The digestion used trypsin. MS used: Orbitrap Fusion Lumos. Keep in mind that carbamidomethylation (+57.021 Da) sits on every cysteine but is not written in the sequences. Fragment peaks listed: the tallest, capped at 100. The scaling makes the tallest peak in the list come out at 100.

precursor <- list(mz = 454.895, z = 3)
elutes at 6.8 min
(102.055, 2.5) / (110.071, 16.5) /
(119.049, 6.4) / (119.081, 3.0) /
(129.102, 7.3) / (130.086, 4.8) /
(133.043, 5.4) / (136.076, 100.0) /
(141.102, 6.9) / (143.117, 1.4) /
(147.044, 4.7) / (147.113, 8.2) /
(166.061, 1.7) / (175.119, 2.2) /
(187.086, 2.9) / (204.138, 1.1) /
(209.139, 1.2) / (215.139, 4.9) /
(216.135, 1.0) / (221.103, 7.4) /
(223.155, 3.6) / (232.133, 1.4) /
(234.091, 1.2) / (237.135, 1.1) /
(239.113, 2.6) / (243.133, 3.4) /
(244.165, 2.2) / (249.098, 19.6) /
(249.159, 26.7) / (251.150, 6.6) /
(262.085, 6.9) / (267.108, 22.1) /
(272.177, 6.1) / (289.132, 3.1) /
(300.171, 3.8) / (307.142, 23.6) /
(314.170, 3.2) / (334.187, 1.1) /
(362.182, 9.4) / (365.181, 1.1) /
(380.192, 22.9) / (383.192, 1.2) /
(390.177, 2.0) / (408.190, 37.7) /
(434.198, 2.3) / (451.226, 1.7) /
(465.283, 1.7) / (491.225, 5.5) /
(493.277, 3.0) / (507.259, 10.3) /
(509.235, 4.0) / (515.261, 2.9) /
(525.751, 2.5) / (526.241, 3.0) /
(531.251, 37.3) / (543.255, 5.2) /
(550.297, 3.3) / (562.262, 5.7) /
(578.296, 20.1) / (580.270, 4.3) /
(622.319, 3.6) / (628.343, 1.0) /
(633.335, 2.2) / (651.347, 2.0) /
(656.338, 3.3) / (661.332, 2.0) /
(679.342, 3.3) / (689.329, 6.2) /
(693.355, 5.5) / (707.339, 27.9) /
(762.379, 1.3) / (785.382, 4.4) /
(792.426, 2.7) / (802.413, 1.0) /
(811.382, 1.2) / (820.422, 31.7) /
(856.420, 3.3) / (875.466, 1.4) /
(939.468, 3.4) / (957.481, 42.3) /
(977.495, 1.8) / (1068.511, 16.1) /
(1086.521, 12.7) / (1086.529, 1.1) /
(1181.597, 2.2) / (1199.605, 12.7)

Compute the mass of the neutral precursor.
Taking the proton mass 1.00728 off the m/z and then multiplying by 3 gives 1361.663 Da.

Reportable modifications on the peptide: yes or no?
No reportable modification.

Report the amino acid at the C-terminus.
It is lysine (K).

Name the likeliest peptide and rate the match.
  YIEHLEAVTCK	confident

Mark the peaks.
136.076 immonium Y, 957.481 y8, 408.190 y3, 820.422 y7, 707.339 y6, 249.159 a2, 307.142 y2, 380.192 int IEH, 267.108 int EH, 578.296 y5, 249.098 int EH-H2O, 110.071 immonium H, 1068.511 y9-H2O, 1086.521 y9, 1199.605 y10, 507.259 y4, 362.182 int IEH-H2O, 147.113 y1, 129.102 y1-H2O, 262.085 int TC, 251.150 int HL, 689.329 y6-H2O, 133.043 immonium C(cam), 543.255 b4, 215.139 int IE-CO, 130.086 y1-NH3, 785.382 b6, 509.235 int EHLE, 223.155 int HL-CO, 243.133 int IE, 939.468 y8-H2O, 856.420 b7, 656.338 b5, 314.170 int LEA, 289.132 y2-H2O, 493.277 int IEHL, 515.261 a4, 239.113 int EH-CO, 102.055 immonium E, 1181.597 y10-H2O, 390.177 y3-H2O, 451.226 int HLEA, 234.091 int TC-CO, 628.343 a5, 802.413 y7-H2O

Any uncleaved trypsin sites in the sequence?
Count: 0.